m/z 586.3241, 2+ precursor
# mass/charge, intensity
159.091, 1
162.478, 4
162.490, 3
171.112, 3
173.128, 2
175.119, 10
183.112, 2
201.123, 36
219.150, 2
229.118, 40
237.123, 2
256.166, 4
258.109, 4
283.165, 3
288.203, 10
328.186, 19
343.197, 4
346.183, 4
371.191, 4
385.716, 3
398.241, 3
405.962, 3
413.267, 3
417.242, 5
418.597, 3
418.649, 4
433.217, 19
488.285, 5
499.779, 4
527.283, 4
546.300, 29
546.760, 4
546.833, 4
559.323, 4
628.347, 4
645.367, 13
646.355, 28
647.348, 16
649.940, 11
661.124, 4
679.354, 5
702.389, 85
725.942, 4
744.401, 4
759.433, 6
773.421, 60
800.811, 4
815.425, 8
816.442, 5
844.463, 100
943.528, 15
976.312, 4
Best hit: DLVAAGVLSGNR, 99%
Modified residues: none | Elemental formula: C49H86N16O17 | Mass error: -1.7 ppm | Explained intensity: 70% | Protein match: Cytoplasmic aconitate hydratase (aco1, A0A6P6KIP2) | Location: 525-536 | Termini: one end was not made by the enzyme | Residues whose order the peaks leave open: D1-L2, G10-N11
Identified fragments:
y1: 175.119
y3: 346.183
y4: 433.217
y5: 546.300
y6: 645.367
y7: 702.389
y8: 773.421
y9: 844.463
y10: 943.528
b2: 229.118
b3: 328.186
b6: 527.283
y6-NH3: 628.347
a2: 201.123
int(VA): 171.112

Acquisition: Sample organism: Carassius carassius. Sample details: material: brain; extract: phosphopeptides (TiO2 enrichment). For digestion, trypsin was used. The instrument used was Q Exactive.